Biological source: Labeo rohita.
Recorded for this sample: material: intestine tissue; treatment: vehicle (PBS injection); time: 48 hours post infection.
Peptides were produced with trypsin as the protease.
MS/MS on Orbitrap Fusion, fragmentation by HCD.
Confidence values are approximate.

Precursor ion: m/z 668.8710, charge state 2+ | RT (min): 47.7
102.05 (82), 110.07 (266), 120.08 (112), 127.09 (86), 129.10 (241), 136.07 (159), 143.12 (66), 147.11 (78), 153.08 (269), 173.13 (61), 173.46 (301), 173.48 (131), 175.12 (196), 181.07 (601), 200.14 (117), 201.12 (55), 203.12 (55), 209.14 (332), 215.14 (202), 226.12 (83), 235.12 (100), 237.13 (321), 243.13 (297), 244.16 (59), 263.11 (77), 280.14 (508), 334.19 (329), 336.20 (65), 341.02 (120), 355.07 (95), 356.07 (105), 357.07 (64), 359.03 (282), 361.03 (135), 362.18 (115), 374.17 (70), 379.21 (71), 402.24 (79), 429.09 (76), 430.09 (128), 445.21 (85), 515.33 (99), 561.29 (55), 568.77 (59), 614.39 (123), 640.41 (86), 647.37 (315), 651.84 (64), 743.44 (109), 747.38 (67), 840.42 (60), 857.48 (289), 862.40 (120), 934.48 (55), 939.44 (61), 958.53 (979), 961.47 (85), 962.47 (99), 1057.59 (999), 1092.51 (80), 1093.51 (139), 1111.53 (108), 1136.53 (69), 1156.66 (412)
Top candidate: [+43.0058]-HVVTNEVIVQR (90%)
Chemical formula: C57H97N19O18 | Explained intensity: 46% | Bonds covered: 9 of 10 | Protein's organism: Labeo rohita | Residues the ladder does not order: V9-Q10
Labelled peaks: imm(E) = 102.05, imm(H) = 110.07, a1 = 153.08, int VT-CO = 173.13, y1 = 175.12, b1 = 181.07, int VT = 201.12, b2 = 280.14, b3 = 379.21, y3 = 402.24, y4 = 515.33, y5 = 614.39, y6 = 743.44, y7 = 857.48, y8 = 958.53, y9 = 1057.59, y10 = 1156.66